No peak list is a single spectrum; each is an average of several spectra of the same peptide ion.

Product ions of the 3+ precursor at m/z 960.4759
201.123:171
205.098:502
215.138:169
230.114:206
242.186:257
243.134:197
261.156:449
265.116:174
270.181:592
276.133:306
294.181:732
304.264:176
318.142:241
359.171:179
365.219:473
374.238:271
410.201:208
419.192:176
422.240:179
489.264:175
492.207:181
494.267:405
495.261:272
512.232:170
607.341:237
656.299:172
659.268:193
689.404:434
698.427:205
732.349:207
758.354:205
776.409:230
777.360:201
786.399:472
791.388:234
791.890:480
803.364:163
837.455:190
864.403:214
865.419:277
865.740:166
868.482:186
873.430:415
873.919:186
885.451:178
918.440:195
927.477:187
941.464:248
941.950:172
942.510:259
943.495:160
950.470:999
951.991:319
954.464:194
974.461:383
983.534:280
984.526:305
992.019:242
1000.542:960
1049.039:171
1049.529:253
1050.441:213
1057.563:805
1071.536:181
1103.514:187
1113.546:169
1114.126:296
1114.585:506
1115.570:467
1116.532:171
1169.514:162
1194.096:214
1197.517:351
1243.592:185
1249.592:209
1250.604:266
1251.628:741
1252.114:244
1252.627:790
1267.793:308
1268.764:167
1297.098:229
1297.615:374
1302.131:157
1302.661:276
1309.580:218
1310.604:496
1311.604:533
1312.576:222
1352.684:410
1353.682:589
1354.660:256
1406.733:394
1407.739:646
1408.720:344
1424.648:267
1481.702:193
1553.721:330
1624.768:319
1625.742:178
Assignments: 261.156 [y2 +NK]; 374.238 [y3 +I]; 489.264 [y4 +D]; 1267.793 [y11]; 698.427 [y12^2 +K]; 837.455 [y14^2 +YD]; 951.991 [y16^2 +ND]; 1000.542 [y17^2 +P]; 1114.585 [y19^2 +IN(deam)]; 1252.114 [y21^2 +DC(cam)]; 1302.661 [y22^2 +T]; 205.098 [b2 +FG]; 276.133 [b3 +A]; 492.207 [b5 +TD]; 689.404 [y12-18^2]; 943.495 [y16-17^2]; 992.019 [y17-17^2]; 1049.039 [y18-18^2]; 1049.529 [y18-17^2]; 1243.592 [y21-17^2]; 359.171 [b4-18]; 954.464 [precursor-18^3]; 230.114 [int GAT]
Top candidate: FGATDC(cam)IN(deam)PNDYDKPIKDVLLDINK - 0.95
Elemental formula: C127H199N31O43S
Matched intensity: 23%
Bonds covered: 13 of 24
Taxon: Escherichia coli
Residues whose order the peaks leave open: F1-G2, I7-N8, N10-D11, Y12-D13, P15-L21, N24-K25

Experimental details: Species: Escherichia coli. Note that fragmentation was by HCD.